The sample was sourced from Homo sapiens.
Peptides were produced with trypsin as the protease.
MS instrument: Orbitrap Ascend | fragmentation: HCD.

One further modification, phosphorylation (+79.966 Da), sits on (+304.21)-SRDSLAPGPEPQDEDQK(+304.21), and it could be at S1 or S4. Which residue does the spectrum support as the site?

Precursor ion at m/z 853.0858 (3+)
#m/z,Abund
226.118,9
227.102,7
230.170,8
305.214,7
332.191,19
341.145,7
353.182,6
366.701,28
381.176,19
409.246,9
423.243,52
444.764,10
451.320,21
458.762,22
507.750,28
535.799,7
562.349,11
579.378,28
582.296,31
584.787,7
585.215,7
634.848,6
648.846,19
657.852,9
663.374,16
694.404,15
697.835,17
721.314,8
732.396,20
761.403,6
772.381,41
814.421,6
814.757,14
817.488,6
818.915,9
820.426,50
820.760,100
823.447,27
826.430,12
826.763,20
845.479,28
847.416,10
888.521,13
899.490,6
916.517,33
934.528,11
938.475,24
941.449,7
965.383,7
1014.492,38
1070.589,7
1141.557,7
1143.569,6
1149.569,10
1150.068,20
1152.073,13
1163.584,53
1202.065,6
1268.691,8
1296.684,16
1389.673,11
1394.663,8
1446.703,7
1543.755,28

It is on S4, making the peptide (+304.21)-SRDS(+79.97)LAPGPEPQDEDQK(+304.21). b3²⁺ at 332.191 and b3 at 663.374 will fit S4 but will not fit S1.

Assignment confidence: near certain
Annotation:
820.760: precursor-H3PO4³⁺+i
1163.584: y7
423.243: b5-H3PO4²⁺
820.426: precursor-H3PO4³⁺
772.381: y11²⁺
1014.492: b6
916.517: b6-H3PO4
582.296: y7²⁺
366.701: b4-H3PO4²⁺
1543.755: y11
845.479: b5-H3PO4
579.378: y2
507.750: b6²⁺
823.447: y4
938.475: y5
458.762: b6-H3PO4²⁺
451.320: y1
732.396: b4-H3PO4
332.191: b3²⁺
381.176: internal PGPE
648.846: b10-H3PO4²⁺
697.835: b10²⁺
1296.684: b10-H3PO4
663.374: b3
694.404: y3
562.349: y2-NH3
1389.673: y9
847.416: precursor-NH3³⁺
226.118: internal PQ
818.915: b13-H3PO4²⁺
1394.663: b10
341.145: internal PQD
227.102: internal PE
535.799: b8-H3PO4²⁺
1446.703: y10
305.214: intact tag
585.215: internal PQDED
584.787: b8²⁺
1070.589: b8-H3PO4
761.403: b12-H3PO4²⁺